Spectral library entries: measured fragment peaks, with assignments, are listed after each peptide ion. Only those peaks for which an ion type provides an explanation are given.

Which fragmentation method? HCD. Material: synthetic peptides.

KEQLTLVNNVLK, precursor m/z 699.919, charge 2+
peak 129.102 / 100 = y1-H2O
peak 260.197 / 39 = y2
peak 147.113 / 37 = y1
peak 328.161 / 34 = int. VNN
peak 240.134 / 32 = b2-H2O
peak 587.351 / 27 = y5
peak 900.551 / 23 = y8
peak 229.093 / 23 = int. NN
peak 130.086 / 22 = y1-NH3
peak 713.420 / 22 = b6
peak 686.420 / 20 = y6
peak 812.488 / 18 = b7
peak 368.193 / 16 = b3-H2O
peak 258.145 / 15 = b2
peak 1040.574 / 15 = b9
peak 926.531 / 14 = b8
peak 799.504 / 13 = y7
peak 473.309 / 13 = y4
peak 258.109 / 12 = int. EQ
peak 214.119 / 12 = int. VN
peak 386.204 / 12 = b3
peak 1013.635 / 11 = y9
peak 471.295 / 11 = a4
peak 441.246 / 11 = int. LVNN
peak 369.176 / 11 = b3-NH3
peak 499.288 / 10 = b4
peak 600.336 / 10 = b5
peak 242.150 / 9 = int. QL
peak 570.325 / 9 = b10 2+
peak 359.265 / 9 = y3
peak 427.230 / 9 = int. VNNV
peak 520.790 / 8 = b9 2+
peak 582.326 / 8 = b5-H2O
peak 214.155 / 8 = int. QL-CO
peak 215.139 / 8 = int. LT
peak 197.129 / 8 = int. LT-H2O
peak 240.098 / 8 = int. EQ-H2O
peak 1023.552 / 7 = b9-NH3
peak 325.187 / 7 = int. QLT-H2O
peak 695.410 / 7 = b6-H2O
peak 343.197 / 7 = int. QLT
peak 456.282 / 7 = y4-NH3
peak 241.116 / 6 = b2-NH3
peak 242.186 / 6 = y2-H2O
peak 1141.696 / 6 = y10
peak 327.204 / 6 = int. LVN
peak 1270.738 / 5 = y11
peak 696.398 / 5 = b6-NH3
Confidence in the match: 0.99

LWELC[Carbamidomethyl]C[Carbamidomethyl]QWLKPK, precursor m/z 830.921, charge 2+
peak 244.165 / 100 = y2
peak 300.171 / 61 = b2
peak 1361.667 / 55 = y10
peak 1119.543 / 51 = y8
peak 681.338 / 46 = y10 2+
peak 774.378 / 45 = y11 2+
peak 372.260 / 43 = y3
peak 429.213 / 42 = b3
peak 1232.626 / 40 = y9
peak 272.175 / 32 = a2
peak 1289.581 / 24 = b9
peak 616.818 / 22 = y9 2+
peak 959.510 / 21 = y7
peak 1176.500 / 19 = b8
peak 129.102 / 14 = y1-H2O
peak 990.416 / 13 = b7
peak 226.155 / 12 = y2-H2O
peak 671.423 / 12 = y5
peak 485.344 / 12 = y4
peak 822.409 / 11 = precursor-NH3 2+
peak 542.296 / 9 = b4
peak 672.327 / 9 = y10-H2O 2+
peak 821.921 / 8 = precursor-H2O 2+
peak 1417.682 / 8 = b10
peak 316.129 / 6 = int. WE
peak 560.272 / 5 = y8 2+
peak 702.328 / 5 = b5
peak 588.261 / 4 = int. C[Carbamidomethyl]QWL
peak 589.246 / 4 = int. WELC[Carbamidomethyl]
peak 1148.494 / 4 = a8
peak 765.866 / 4 = y11-NH3 2+
peak 1344.665 / 4 = y10-H2O M+1
peak 1261.582 / 4 = a9
peak 354.249 / 3 = y3-H2O
peak 147.113 / 3 = y1
peak 1159.469 / 3 = b8-NH3
peak 1343.651 / 3 = y10-H2O
peak 475.173 / 3 = int. C[Carbamidomethyl]QW
peak 514.300 / 2 = a4
peak 449.127 / 2 = int. C[Carbamidomethyl]C[Carbamidomethyl]Q
peak 962.421 / 2 = a7
peak 635.210 / 2 = int. C[Carbamidomethyl]C[Carbamidomethyl]QW
peak 1272.561 / 2 = b9-NH3
Confidence in the match: 0.99

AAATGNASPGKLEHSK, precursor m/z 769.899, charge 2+
peak 761.394 / 100 = precursor-NH3 2+
peak 760.894 / 89 = precursor-H2O 2+
peak 895.496 / 42 = y8
peak 982.530 / 35 = y9
peak 663.344 / 35 = y13 2+
peak 698.863 / 33 = y14 2+
peak 696.846 / 23 = b15 2+
peak 1168.595 / 18 = b13
peak 371.204 / 15 = y3
peak 1053.567 / 14 = y10
peak 612.819 / 14 = y12 2+
peak 1167.617 / 14 = y11
peak 234.144 / 14 = y2
peak 613.330 / 13 = y5
peak 644.301 / 13 = b8
peak 627.275 / 13 = b8-NH3
peak 557.268 / 12 = b7
peak 315.167 / 12 = b4
peak 1225.633 / 11 = y12 M+1
peak 654.835 / 11 = y13-NH3 2+
peak 1224.637 / 10 = y12
peak 1305.643 / 9 = b14
peak 653.329 / 8 = b14 2+
peak 486.231 / 8 = b6
peak 626.289 / 7 = b8-H2O
peak 500.244 / 7 = y4
peak 1039.549 / 7 = b12
peak 540.241 / 7 = b7-NH3
peak 354.173 / 6 = b5-H2O
peak 689.854 / 6 = y14-H2O 2+
Confidence in the match: 0.99

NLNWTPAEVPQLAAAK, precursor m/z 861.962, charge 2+
peak 1094.620 / 100 = y11
peak 629.304 / 34 = b5
peak 853.452 / 31 = precursor-NH3 2+
peak 1195.667 / 30 = y12
peak 852.958 / 22 = precursor-H2O 2+
peak 528.255 / 17 = b4
peak 698.421 / 15 = y7
peak 612.278 / 13 = b5-NH3
peak 228.134 / 12 = b2
peak 611.294 / 10 = b5-H2O
peak 342.176 / 9 = b3
peak 1381.750 / 8 = y13
peak 748.407 / 8 = y14 2+
peak 500.259 / 7 = a4
peak 301.129 / 5 = int. NW
peak 601.306 / 4 = a5
peak 1025.509 / 4 = b9
peak 797.488 / 4 = y8
peak 402.177 / 3 = int. NWT
peak 1008.476 / 3 = b9-NH3
peak 739.396 / 3 = y14-H2O 2+
peak 218.149 / 3 = y2
peak 547.812 / 3 = y11 2+
peak 289.187 / 3 = y3
peak 997.570 / 2 = y10
peak 200.139 / 2 = a2
peak 147.112 / 2 = y1
peak 598.334 / 2 = y12 2+
peak 926.527 / 2 = y9
peak 384.167 / 2 = int. NWT-H2O
peak 1495.778 / 2 = y14
peak 511.231 / 2 = b4-NH3
peak 360.223 / 2 = y4
Confidence in the match: 0.99

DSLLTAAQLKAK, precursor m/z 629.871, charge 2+
peak 298.140 / 100 = b3-H2O
peak 830.510 / 76 = y8
peak 316.150 / 63 = b3
peak 729.462 / 33 = y7
peak 943.594 / 28 = y9
peak 658.425 / 23 = y6
peak 203.066 / 21 = b2
peak 346.245 / 17 = y3
peak 472.301 / 15 = y9 2+
peak 218.150 / 14 = y2
peak 459.329 / 12 = y4
peak 429.235 / 10 = b4
peak 129.102 / 8 = y1-H2O
peak 288.156 / 8 = a3
peak 415.758 / 8 = y8 2+
peak 587.388 / 8 = y5
peak 372.187 / 8 = int. TAAQ
peak 528.843 / 7 = y10 2+
peak 175.072 / 7 = a2
peak 199.181 / 7 = int. LL-CO
peak 620.867 / 7 = precursor-H2O 2+
peak 271.141 / 7 = int. AAQ
peak 147.113 / 6 = y1
peak 215.139 / 6 = int. LT
peak 530.281 / 5 = b5
peak 242.186 / 5 = int. LK
peak 384.224 / 5 = int. AAQL
peak 463.295 / 5 = y9-H2O 2+
peak 201.124 / 4 = y2-NH3
peak 227.175 / 4 = int. LL
peak 519.838 / 4 = y10-H2O 2+
peak 313.188 / 3 = int. AQL
peak 512.270 / 3 = b5-H2O
peak 570.364 / 3 = y5-NH3
peak 200.103 / 3 = int. AQ
peak 925.584 / 3 = y9-H2O
peak 185.056 / 3 = b2-H2O
peak 572.359 / 3 = y11 2+
peak 130.087 / 3 = y1-NH3
peak 401.241 / 3 = a4
peak 187.144 / 2 = int. LT-CO
peak 1056.681 / 2 = y10
peak 812.501 / 2 = y8-H2O
peak 200.139 / 2 = y2-H2O
peak 365.234 / 2 = y7 2+
peak 173.092 / 2 = int. TA
peak 370.245 / 2 = int. QLK
Confidence in the match: 0.99